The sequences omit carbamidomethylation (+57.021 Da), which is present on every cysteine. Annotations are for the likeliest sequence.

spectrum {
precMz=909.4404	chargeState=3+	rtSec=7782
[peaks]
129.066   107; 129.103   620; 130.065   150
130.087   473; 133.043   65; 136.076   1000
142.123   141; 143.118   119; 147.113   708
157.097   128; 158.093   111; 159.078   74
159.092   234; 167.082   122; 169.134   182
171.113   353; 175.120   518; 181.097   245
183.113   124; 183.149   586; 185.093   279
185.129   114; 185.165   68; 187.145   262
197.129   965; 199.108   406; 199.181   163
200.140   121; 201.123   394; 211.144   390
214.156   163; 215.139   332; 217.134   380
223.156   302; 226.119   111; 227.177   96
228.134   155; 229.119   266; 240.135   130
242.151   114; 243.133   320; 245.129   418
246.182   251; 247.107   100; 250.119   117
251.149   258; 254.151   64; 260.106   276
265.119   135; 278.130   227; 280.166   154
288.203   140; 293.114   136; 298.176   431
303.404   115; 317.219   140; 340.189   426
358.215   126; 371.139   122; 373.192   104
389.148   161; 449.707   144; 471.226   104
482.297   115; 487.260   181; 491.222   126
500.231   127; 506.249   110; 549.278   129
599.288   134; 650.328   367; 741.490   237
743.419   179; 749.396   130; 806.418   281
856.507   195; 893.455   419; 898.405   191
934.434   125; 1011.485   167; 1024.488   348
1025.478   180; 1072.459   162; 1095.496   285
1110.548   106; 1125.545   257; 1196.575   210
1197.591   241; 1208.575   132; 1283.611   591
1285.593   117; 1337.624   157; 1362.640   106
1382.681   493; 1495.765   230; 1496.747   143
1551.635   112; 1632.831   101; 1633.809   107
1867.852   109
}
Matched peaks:
147.11 → y1
246.18 → y2
317.22 → y3
1867.85 → y16
934.43 → y16++
245.13 → b2
358.22 → b3
487.26 → b4
129.10 → y1-H2O
130.09 → y1-NH3
1208.58 → b10-H2O
217.13 → a2
136.08 → immonium Y
Candidate peptides:
1) FPLEMQIYGFDADRFSSFEEAVK (90%)
Formula: C126H180N28O38S | Monoisotopic mass: 2725.2734 Da | Error: +9.5 ppm | Explained intensity: 20% | Cleavages seen: 7 of 22 | Protein match: protein-tyrosine-phosphatase (PTPRZ1, A0ABI7W2L8) | Species: Felis catus | Order not shown by the fragments: F1-P2, M5-I7, Y8-E20

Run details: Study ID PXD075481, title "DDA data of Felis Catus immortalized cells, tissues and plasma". The material is from Felis catus. Resource study building a PeptideAtlas of the domestic cat proteome from immortalized feline cell lines, several tissues and serum using DDA proteomics. Tissues come from a single healthy cat, acquired as technical replicate runs; the aim is identification coverage, not comparison between groups. Experimental condition: material: brain tissue; health: healthy. Proteolysis: trypsin. MS/MS on Q Exactive HF, fragmentation by HCD.